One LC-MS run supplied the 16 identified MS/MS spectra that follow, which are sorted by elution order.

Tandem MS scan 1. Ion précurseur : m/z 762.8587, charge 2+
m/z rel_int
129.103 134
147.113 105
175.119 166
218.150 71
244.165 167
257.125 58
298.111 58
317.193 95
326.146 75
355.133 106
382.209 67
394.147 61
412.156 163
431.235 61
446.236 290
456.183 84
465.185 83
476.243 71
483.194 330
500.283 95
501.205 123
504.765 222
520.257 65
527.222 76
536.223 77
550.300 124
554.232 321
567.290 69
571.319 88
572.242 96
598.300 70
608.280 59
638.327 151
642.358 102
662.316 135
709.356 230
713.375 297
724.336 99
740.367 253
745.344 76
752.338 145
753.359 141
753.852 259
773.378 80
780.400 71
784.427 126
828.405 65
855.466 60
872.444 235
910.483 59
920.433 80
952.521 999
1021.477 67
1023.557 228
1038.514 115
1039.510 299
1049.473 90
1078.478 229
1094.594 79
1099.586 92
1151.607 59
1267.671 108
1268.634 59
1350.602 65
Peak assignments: 147.113 -> y1, 218.150 -> y2, 476.243 -> y5, 773.378 -> y8, 752.338 -> b6, 920.433 -> b8, 1049.473 -> b9, 129.103 -> y1-H2O, 1021.477 -> a9, 753.852 -> p-H2O++
Peptide matches:
1. MRTESFPAEGSNAK: probable, 90%
Modifications: none
Calculated mass: 1523.7038 Da
Bond coverage: 5 of 13

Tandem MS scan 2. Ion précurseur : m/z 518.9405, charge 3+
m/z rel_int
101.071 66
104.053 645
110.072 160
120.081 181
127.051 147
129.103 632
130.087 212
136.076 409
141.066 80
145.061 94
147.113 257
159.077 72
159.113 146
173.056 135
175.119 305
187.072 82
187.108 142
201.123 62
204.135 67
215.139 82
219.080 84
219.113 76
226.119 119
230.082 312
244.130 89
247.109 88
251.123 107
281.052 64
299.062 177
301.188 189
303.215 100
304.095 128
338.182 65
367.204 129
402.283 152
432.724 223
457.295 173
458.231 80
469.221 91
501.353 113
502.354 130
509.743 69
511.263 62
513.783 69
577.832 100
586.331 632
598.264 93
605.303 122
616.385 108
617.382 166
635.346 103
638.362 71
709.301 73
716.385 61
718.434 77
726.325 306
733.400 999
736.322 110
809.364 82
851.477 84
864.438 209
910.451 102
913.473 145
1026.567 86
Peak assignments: 147.113 -> y1, 913.473 -> y8, 1026.567 -> y9, 513.783 -> y9++, 577.832 -> y10++, 635.346 -> y11++, 187.072 -> b2, 129.103 -> y1-H2O, 130.087 -> y1-NH3, 159.077 -> a2
Peptide matches:
1. ADVDKLTERPPGEK: probable, 90%
Modifications: none
Calculated mass: 1553.8049 Da
Bond coverage: 6 of 13

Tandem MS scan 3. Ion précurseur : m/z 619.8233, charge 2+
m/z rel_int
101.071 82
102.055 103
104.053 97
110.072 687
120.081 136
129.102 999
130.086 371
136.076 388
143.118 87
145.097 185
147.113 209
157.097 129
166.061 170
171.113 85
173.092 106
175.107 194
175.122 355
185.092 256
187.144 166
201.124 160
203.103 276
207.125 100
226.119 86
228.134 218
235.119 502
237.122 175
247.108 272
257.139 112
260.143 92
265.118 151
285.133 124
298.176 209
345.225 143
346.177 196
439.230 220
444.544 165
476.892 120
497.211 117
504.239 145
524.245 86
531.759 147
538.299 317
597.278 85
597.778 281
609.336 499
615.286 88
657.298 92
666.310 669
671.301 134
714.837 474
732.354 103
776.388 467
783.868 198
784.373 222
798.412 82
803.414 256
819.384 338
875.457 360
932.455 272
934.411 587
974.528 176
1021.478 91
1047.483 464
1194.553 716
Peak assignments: 175.122 -> y1, 345.225 -> y3, 776.388 -> y7, 875.457 -> y8, 974.528 -> y9, 538.299 -> y10++, 265.118 -> b2, 247.108 -> b2-H2O, 346.177 -> b3-H2O, 934.411 -> b9-NH3, 1047.483 -> b10-NH3, 237.122 -> a2, 101.071 -> imm. Q, 136.076 -> imm. Y
Peptide matches:
1. YTVVSQTDGIR: secure, 99%
Modifications: none
Calculated mass: 1237.6303 Da
Bond coverage: 6 of 10

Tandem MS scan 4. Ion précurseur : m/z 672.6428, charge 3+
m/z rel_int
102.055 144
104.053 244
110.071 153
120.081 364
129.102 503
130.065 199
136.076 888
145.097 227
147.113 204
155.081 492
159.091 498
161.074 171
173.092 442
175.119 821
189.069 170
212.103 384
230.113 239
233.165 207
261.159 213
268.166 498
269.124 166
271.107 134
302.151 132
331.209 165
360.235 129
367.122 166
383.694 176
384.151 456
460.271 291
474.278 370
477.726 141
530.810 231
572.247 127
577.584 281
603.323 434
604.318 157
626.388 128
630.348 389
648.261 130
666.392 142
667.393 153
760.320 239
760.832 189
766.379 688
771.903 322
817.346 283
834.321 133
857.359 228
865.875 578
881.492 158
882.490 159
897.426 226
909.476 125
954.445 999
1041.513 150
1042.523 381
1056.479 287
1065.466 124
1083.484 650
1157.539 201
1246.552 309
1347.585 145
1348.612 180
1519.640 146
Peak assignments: 175.119 -> y1, 360.235 -> y3, 474.278 -> y4, 603.323 -> y5, 766.379 -> y6, 383.694 -> y6++, 897.426 -> y7, 954.445 -> y8, 477.726 -> y8++, 1083.484 -> y9, 1246.552 -> y10, 1347.585 -> y11, 1519.640 -> y13, 760.320 -> y13++, 817.346 -> y14++, 865.875 -> y15++, 577.584 -> y15+++, 173.092 -> b2, 1065.466 -> y9-H2O, 857.359 -> y15-NH3++, 155.081 -> b2-H2O, 268.166 -> b3-H2O, 145.097 -> a2, 161.074 -> internal-GM-CO, 189.069 -> internal-GM, 212.103 -> internal-PN, 269.124 -> internal-PNG, 384.151 -> internal-PNGD, 648.261 -> internal-PNGDTY, 102.055 -> imm. E, 104.053 -> imm. M, 136.076 -> imm. Y
Peptide matches:
1. ATLPNGDTYEGMYENGKR: secure, 99%
Modifications: none
Calculated mass: 2014.9055 Da
Bond coverage: 14 of 17

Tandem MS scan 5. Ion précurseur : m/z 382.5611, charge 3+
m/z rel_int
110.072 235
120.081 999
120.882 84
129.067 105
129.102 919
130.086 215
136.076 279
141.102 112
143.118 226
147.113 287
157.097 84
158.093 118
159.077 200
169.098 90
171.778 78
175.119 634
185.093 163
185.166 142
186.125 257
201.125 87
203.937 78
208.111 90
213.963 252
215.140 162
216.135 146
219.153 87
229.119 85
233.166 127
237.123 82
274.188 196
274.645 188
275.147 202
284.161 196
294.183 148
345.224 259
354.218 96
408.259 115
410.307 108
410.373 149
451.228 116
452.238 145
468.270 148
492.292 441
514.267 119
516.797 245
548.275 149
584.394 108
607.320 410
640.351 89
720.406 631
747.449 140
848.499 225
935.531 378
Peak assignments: 175.119 -> y1, 274.188 -> y2, 492.292 -> y4, 607.320 -> y5, 720.406 -> y6, 848.499 -> y7, 935.531 -> y8, 468.270 -> y8++, 516.797 -> y9++, 158.093 -> y1-NH3, 408.259 -> b4-H2O, 120.081 -> imm. F
Peptide matches:
1. IPSKLDAFVR: secure, 99%
Modifications: none
Calculated mass: 1144.6604 Da
Bond coverage: 8 of 9

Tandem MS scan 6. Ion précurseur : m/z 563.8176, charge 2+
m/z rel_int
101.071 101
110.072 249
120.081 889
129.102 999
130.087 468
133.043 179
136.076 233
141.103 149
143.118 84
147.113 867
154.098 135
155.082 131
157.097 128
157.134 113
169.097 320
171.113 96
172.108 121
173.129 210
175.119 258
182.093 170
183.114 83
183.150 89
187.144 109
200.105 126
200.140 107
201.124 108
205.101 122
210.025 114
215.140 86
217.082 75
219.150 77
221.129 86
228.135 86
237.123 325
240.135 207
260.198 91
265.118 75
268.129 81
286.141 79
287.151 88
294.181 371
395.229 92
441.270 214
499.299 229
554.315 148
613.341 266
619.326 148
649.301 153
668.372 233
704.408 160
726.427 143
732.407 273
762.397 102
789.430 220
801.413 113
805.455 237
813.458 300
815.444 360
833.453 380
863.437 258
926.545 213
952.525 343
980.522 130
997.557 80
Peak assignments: 147.113 -> y1, 294.181 -> y2, 395.229 -> y3, 619.326 -> b5, 732.407 -> b6, 833.453 -> b7, 980.522 -> b8, 129.102 -> y1-H2O, 130.087 -> y1-NH3, 805.455 -> y7-H2O, 287.151 -> b2-NH3, 815.444 -> b7-H2O, 704.408 -> a6, 952.525 -> a8, 120.081 -> imm. F
Peptide matches:
1. FREVSLTFK: secure, 98%
Modifications: none
Calculated mass: 1125.6182 Da
Bond coverage: 4 of 8

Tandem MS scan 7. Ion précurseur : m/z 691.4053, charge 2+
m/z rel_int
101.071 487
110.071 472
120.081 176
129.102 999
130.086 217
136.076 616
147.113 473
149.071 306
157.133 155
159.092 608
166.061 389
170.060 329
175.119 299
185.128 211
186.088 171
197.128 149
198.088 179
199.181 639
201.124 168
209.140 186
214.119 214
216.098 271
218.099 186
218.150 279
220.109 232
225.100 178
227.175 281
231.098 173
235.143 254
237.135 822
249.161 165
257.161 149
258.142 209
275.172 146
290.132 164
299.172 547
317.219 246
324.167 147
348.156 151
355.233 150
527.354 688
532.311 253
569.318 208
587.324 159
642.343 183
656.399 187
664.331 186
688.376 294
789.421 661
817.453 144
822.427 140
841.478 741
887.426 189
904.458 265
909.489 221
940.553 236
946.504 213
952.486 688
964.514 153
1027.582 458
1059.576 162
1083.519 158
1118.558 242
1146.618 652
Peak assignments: 147.113 -> y1, 218.150 -> y2, 317.219 -> y3, 527.354 -> y5, 656.399 -> y6, 841.478 -> y8, 940.553 -> y9, 1027.582 -> y10, 227.175 -> b2, 355.233 -> b3, 129.102 -> y1-H2O, 130.086 -> y1-NH3, 201.124 -> y2-NH3, 569.318 -> y11-H2O++, 199.181 -> a2, 101.071 -> imm. Q
Peptide matches:
1. LLQSVGQEPIVAK: secure, 99%
Modifications: none
Calculated mass: 1380.7977 Da
Bond coverage: 9 of 12

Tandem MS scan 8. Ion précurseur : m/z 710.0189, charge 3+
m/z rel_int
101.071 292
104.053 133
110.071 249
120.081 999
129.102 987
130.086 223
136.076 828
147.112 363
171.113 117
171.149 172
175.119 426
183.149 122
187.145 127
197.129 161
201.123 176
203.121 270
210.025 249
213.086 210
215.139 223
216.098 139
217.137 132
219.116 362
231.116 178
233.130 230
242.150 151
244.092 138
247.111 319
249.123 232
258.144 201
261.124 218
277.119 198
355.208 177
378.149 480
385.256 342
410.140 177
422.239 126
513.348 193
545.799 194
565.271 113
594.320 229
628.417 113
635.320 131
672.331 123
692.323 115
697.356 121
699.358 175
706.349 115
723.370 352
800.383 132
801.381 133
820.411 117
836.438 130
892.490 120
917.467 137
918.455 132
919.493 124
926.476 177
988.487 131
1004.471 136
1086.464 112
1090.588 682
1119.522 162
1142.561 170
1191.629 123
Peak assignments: 147.112 -> y1, 422.239 -> y3, 594.320 -> y5, 723.370 -> y6, 820.411 -> y14++, 261.124 -> b2, 129.102 -> y1-H2O, 130.086 -> y1-NH3, 258.144 -> y2-NH3, 919.493 -> y8-H2O, 233.130 -> a2, 101.071 -> imm. Q, 120.081 -> imm. F, 136.076 -> imm. Y
Peptide matches:
1. YPDIKDKDTDTIEATFQK: probable, 90%
Modifications: none
Calculated mass: 2127.0372 Da
Bond coverage: 6 of 17

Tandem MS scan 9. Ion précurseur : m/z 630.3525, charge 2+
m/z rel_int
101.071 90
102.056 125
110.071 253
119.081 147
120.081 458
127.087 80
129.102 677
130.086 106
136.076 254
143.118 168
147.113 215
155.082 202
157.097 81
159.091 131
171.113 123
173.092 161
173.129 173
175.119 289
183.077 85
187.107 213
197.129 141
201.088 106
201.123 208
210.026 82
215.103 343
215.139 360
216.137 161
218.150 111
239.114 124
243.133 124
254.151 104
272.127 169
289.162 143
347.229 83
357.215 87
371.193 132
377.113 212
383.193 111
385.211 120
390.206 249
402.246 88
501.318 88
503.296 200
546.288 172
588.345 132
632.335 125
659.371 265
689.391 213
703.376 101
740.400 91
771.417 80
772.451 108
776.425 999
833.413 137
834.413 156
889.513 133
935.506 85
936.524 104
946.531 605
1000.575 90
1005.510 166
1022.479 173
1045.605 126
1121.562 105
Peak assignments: 175.119 -> y1, 289.162 -> y2, 402.246 -> y3, 501.318 -> y4, 588.345 -> y5, 689.391 -> y6, 776.425 -> y7, 889.513 -> y8, 946.531 -> y9, 1045.605 -> y10, 215.103 -> b2, 371.193 -> b4, 187.107 -> a2, 272.127 -> internal-DVG, 357.215 -> internal-VGIS, 385.211 -> internal-DVGI
Peptide matches:
1. VDVGISTSVLNR: secure, 99%
Modifications: none
Calculated mass: 1258.6881 Da
Bond coverage: 10 of 11

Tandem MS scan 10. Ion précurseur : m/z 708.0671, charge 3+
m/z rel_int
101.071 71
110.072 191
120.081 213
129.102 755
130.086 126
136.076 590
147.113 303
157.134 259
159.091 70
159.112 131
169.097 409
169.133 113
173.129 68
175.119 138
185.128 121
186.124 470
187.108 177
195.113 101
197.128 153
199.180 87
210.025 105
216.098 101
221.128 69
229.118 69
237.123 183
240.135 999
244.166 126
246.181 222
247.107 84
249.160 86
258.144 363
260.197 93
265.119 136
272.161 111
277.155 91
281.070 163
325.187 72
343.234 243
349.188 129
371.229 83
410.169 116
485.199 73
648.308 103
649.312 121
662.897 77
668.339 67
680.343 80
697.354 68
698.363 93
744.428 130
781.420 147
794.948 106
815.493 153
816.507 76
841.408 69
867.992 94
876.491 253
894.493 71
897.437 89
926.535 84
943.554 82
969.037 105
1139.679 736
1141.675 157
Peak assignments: 147.113 -> y1, 246.181 -> y2, 815.493 -> y8, 943.554 -> y9, 1139.679 -> y11, 662.897 -> y13++, 744.428 -> y14++, 794.948 -> y15++, 876.491 -> y16++, 187.108 -> b2, 258.144 -> b3, 371.229 -> b4, 129.102 -> y1-H2O, 130.086 -> y1-NH3, 926.535 -> y9-NH3, 867.992 -> y16-NH3++, 169.097 -> b2-H2O, 240.135 -> b3-H2O, 159.112 -> a2, 343.234 -> a4, 157.134 -> internal-AI-CO, 169.133 -> internal-PV-CO, 185.128 -> internal-AI, 186.124 -> internal-GK, 197.128 -> internal-PV, 237.123 -> internal-YT-CO, 247.107 -> internal-YT-H2O, 249.160 -> internal-IY-CO, 265.119 -> internal-YT, 272.161 -> internal-SAI, 277.155 -> internal-IY, 325.187 -> internal-PVQ, 349.188 -> internal-YGK, 485.199 -> internal-YTYG, 101.071 -> imm. Q, 136.076 -> imm. Y
Peptide matches:
1. VSAIYTYGKPVQGTANLIVK: secure, 99%
Modifications: none
Calculated mass: 2121.1834 Da
Bond coverage: 11 of 19

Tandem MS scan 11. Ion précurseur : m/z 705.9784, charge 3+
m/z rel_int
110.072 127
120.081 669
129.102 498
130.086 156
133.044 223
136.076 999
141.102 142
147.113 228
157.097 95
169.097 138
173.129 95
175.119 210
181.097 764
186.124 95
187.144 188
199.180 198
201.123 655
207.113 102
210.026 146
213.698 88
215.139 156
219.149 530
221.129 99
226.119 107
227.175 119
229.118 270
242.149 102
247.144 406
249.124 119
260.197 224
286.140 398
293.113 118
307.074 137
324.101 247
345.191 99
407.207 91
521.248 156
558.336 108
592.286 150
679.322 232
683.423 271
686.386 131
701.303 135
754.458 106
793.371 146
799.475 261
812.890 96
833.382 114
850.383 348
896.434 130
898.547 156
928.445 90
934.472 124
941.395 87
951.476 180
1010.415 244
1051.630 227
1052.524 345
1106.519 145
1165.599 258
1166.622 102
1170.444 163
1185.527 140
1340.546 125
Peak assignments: 175.119 -> y1, 407.207 -> y3, 521.248 -> y4, 592.286 -> y5, 679.322 -> y6, 850.383 -> y8, 1010.415 -> y9, 1170.444 -> y10, 1340.546 -> y12, 229.118 -> b2, 286.140 -> b3, 1106.519 -> b10, 201.123 -> a2, 133.044 -> imm. C(cam), 136.076 -> imm. Y
Peptide matches:
1. DLGVEYVGLC[Carbamidomethyl]C[Carbamidomethyl]GNSANMTR: secure, 99%
Modifications: carbamidomethylation on C10 and carbamidomethylation on C11
Calculated mass: 2114.9183 Da
Bond coverage: 11 of 18

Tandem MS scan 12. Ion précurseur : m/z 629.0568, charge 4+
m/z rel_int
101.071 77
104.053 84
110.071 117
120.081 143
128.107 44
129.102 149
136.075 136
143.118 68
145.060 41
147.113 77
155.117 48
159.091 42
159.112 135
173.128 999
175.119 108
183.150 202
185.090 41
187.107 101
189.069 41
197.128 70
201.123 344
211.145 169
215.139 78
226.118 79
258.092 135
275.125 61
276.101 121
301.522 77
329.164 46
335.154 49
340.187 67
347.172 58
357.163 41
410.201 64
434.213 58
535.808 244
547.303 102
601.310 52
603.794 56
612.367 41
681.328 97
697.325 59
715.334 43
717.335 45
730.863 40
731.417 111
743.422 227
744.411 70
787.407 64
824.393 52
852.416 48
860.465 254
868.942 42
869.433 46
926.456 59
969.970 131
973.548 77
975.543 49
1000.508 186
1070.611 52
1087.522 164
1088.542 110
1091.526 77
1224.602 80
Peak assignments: 175.119 -> y1, 335.154 -> y2, 434.213 -> y3, 547.303 -> y4, 743.422 -> y6, 1000.508 -> y8, 1087.522 -> y9, 1224.602 -> y10, 681.328 -> y11++, 730.863 -> y12++, 787.407 -> y13++, 868.942 -> y14++, 926.456 -> y15++, 969.970 -> y16++, 1091.526 -> y19++, 201.123 -> b2, 603.794 -> y10-H2O++, 173.128 -> a2, 145.060 -> internal-GS, 159.112 -> internal-SV-CO, 185.090 -> internal-SP, 187.107 -> internal-SV, 189.069 -> internal-MG, 197.128 -> internal-PV, 258.092 -> internal-PC[Carbamidomethyl], 275.125 -> internal-HH, 276.101 -> internal-MGS, 104.053 -> imm. M, 110.071 -> imm. H, 136.075 -> imm. Y
Peptide matches:
1. TVMGSVSDYIVHHSPC[Carbamidomethyl]PVLVC[Carbamidomethyl]R: secure, 99%
Modifications: carbamidomethylation on C16 and carbamidomethylation on C21
Calculated mass: 2512.2025 Da
Bond coverage: 16 of 21

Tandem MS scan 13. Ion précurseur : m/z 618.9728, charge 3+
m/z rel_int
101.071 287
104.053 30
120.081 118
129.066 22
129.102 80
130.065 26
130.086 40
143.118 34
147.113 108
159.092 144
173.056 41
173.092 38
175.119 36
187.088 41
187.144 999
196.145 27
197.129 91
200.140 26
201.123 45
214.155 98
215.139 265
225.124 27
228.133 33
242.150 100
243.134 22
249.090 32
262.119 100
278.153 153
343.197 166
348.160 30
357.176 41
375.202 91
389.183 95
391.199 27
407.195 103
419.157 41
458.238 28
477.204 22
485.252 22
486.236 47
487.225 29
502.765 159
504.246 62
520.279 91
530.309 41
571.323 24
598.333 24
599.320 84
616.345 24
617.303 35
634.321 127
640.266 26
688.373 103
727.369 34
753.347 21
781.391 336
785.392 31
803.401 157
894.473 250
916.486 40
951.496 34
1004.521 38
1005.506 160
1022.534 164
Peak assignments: 175.119 -> y1, 530.309 -> y5, 688.373 -> y7, 803.401 -> y8, 916.486 -> y9, 249.090 -> b2, 348.160 -> b3, 477.204 -> b4, 640.266 -> b5, 753.347 -> b6, 785.392 -> y8-H2O, 599.320 -> y11-H2O++, 101.071 -> imm. Q, 104.053 -> imm. M, 159.092 -> imm. W
Peptide matches:
1. TM[Oxidation]VEYIWIDGTGQGIR: probable, 90%
Modifications: oxidation on M2
Calculated mass: 1853.8982 Da
Bond coverage: 10 of 15

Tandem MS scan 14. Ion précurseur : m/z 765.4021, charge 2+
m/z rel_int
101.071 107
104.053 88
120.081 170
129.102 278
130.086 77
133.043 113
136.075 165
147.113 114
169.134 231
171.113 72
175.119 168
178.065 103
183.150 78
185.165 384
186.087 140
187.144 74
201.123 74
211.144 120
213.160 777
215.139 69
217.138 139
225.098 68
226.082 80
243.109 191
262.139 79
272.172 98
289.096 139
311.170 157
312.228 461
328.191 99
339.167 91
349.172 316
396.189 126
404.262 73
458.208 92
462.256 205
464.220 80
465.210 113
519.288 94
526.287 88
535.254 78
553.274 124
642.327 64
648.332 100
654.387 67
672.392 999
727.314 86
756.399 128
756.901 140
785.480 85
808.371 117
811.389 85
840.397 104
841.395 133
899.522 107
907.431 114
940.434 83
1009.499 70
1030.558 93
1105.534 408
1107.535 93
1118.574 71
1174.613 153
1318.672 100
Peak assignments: 147.113 -> y1, 262.139 -> y2, 349.172 -> y3, 462.256 -> y4, 672.392 -> y6, 785.480 -> y7, 899.522 -> y8, 1030.558 -> y9, 1174.613 -> y11, 186.087 -> b2, 243.109 -> b3, 129.102 -> y1-H2O, 130.086 -> y1-NH3, 654.387 -> y6-H2O, 225.098 -> b3-H2O, 226.082 -> b3-NH3, 339.167 -> b4-NH3, 396.189 -> b5-NH3, 727.314 -> b8-H2O, 840.397 -> b9-H2O, 101.071 -> a1, 756.399 -> p-H2O++, 526.287 -> internal-PILSD, 104.053 -> imm. M, 756.901 -> p-H2O++ M+1
Peptide matches:
1. QGGLGSMNIPILSDK: secure, 99%
Modifications: none
Calculated mass: 1528.7919 Da
Bond coverage: 11 of 14

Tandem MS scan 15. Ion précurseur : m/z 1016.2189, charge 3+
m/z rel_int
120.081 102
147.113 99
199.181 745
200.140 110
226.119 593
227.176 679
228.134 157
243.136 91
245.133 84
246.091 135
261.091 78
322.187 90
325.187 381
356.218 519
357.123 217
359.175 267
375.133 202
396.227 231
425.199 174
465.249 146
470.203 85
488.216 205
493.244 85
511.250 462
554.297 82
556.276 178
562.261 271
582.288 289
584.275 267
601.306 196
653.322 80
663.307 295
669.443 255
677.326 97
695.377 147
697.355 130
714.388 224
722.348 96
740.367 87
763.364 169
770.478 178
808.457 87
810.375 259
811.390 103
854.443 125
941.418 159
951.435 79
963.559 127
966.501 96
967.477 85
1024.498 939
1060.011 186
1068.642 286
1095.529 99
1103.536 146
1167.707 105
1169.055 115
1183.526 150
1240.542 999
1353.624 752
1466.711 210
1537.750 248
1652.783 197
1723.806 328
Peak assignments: 147.113 -> y1, 770.478 -> y7, 1068.642 -> y10, 1167.707 -> y11, 966.501 -> b9, 763.364 -> b14++, 811.390 -> b15-NH3++
Peptide matches:
1. NTTLGHTLQESLDDLIQVGQITPQLALK: probable, 90%
Modifications: none
Calculated mass: 3045.6346 Da
Bond coverage: 6 of 27

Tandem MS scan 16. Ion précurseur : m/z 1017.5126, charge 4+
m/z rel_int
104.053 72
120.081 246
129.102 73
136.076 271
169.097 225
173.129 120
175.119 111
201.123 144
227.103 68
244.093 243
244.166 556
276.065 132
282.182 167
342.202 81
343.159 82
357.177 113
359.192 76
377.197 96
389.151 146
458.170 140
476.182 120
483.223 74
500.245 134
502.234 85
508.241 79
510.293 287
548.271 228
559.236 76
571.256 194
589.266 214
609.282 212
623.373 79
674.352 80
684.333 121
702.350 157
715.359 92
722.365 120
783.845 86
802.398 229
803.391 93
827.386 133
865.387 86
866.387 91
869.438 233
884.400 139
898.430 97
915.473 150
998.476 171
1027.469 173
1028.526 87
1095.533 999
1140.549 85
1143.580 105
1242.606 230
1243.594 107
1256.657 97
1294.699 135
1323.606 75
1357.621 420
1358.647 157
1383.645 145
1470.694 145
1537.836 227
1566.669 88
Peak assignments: 244.166 -> y2, 359.192 -> y3, 715.359 -> y6, 802.398 -> y7, 915.473 -> y8, 1143.580 -> y10, 1256.657 -> y11, 1537.836 -> y14, 201.123 -> b2, 476.182 -> b4, 589.266 -> b5, 702.350 -> b6, 129.102 -> y1-H2O, 458.170 -> b4-H2O, 571.256 -> b5-H2O, 684.333 -> b6-H2O, 173.129 -> a2, 674.352 -> a6, 282.182 -> internal-PAI, 342.202 -> internal-DIL, 343.159 -> internal-VDQ, 357.177 -> internal-ENL, 389.151 -> internal-LC[Carbamidomethyl]D, 502.234 -> internal-LC[Carbamidomethyl]DI, 510.293 -> internal-PAILD, 623.373 -> internal-PAILDL, 136.076 -> imm. Y
Peptide matches:
1. SLC[Carbamidomethyl]DILPDTVTAQC[Carbamidomethyl]HDVVDQYVPAILDLLSENLDPK: probable, 90%
Modifications: carbamidomethylation on C3 and carbamidomethylation on C14
Calculated mass: 4065.9915 Da
Bond coverage: 12 of 35
Looks chimeric with: SLGQNPTEAELQDMINEVDADGNGTIDFPEFLTMMAR [z=4] - 175.119 -> y1, 377.197 -> y3, 500.245 -> b5, 508.241 -> y4, 609.282 -> y5, 722.365 -> y6, 827.386 -> b8, 869.438 -> y7, 898.430 -> b9, 998.476 -> y8, 1027.469 -> b10, 1095.533 -> y9, 1140.549 -> b11, 1242.606 -> y10, 1357.621 -> y11, 1383.645 -> b13

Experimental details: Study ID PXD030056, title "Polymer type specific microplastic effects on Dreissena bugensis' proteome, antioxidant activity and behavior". Sample from Dreissena rostriformis bugensis. Sample conditions: material: digestive gland. Proteins were subjected to digestion with trypsin. Run on Q Exactive HF-X.